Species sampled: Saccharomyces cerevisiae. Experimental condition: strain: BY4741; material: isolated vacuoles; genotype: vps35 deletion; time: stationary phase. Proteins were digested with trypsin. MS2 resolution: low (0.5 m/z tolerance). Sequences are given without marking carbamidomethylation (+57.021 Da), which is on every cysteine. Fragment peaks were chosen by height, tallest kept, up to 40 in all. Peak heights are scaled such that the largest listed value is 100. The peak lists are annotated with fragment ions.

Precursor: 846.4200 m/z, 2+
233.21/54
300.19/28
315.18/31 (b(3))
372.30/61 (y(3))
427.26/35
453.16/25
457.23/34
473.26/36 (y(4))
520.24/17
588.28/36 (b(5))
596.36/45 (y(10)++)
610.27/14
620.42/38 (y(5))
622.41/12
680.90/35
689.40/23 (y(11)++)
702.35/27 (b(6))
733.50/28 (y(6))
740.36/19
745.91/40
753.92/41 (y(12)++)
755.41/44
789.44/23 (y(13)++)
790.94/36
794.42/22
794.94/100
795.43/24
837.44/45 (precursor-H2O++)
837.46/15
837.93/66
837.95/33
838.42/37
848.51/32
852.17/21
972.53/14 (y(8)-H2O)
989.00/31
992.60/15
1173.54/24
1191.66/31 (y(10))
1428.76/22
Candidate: NAEWSNQELFTKPK (confident, 99%)
PTMs: none | Elemental formula: C76H114N20O24 | Theoretical neutral mass: 1690.8315 Da | Cleavages seen: 10 of 13 | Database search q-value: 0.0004 | Species: Saccharomyces cerevisiae | Residues whose order the peaks leave open: Q7-E8, K12-K14